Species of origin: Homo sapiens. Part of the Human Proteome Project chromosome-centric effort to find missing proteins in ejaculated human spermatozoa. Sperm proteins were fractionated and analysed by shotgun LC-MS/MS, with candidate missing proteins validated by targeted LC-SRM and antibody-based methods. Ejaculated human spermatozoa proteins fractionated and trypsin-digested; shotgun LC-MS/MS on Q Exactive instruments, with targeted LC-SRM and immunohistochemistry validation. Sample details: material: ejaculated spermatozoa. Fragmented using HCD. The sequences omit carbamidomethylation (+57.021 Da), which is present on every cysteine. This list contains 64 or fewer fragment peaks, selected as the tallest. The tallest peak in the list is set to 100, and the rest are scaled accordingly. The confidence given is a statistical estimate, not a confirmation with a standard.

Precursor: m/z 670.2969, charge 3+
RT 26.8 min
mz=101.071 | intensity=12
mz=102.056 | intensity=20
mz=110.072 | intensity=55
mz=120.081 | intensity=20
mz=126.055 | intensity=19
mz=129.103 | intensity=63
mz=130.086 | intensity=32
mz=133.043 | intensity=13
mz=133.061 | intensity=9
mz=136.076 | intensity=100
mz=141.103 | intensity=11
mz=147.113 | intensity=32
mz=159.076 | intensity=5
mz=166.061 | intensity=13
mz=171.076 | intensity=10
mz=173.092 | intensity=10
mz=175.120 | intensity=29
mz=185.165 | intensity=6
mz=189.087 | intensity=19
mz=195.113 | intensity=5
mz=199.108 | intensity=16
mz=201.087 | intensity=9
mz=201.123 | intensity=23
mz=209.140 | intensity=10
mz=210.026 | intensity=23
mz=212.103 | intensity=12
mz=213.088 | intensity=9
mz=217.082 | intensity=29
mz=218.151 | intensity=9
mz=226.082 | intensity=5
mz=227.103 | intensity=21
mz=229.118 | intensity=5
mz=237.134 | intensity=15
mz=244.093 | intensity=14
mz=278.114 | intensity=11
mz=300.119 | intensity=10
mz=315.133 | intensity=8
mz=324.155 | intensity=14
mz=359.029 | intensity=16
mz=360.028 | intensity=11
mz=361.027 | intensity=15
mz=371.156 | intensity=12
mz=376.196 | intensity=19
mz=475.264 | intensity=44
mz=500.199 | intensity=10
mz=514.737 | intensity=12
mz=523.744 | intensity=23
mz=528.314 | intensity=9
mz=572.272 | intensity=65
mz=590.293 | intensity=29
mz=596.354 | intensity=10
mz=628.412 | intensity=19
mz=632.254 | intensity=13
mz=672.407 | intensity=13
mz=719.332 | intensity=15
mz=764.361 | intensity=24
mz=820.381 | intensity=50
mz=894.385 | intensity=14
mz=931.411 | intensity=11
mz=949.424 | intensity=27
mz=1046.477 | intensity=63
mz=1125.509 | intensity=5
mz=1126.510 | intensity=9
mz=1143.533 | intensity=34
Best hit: SETAENYAPPETEDVSNR 99%
Molecular formula: C82H125N23O36 | Theoretical neutral mass: 2007.8658 Da | Backbone bonds with an ion: 11 of 17 | Source protein: Sperm acrosome membrane-associated protein 1 (SPACA1, Q9HBV2) | Organism: Homo sapiens
Fragment annotation:
mz,ion
175.120,y1+
376.196,y3+
475.264,y4+
590.293,y5+
719.332,y6+
820.381,y7+
949.424,y8+
1046.477,y9+
523.744,y9++
1143.533,y10+
572.272,y10++
217.082,b2+
632.254,b6+
931.411,y8-H2O+
514.737,y9-H2O++
1126.510,y10-NH3+
300.119,b3-H2O+
371.156,b4-H2O+
500.199,b5-H2O+
189.087,a2+
173.092,internal TA
195.113,internal PP
199.108,internal PE-CO
201.087,internal AE
226.082,internal EN-H2O
227.103,internal PE
244.093,internal EN
278.114,internal NY
315.133,internal AEN
324.155,internal PPE
102.056,immonium E
136.076,immonium Y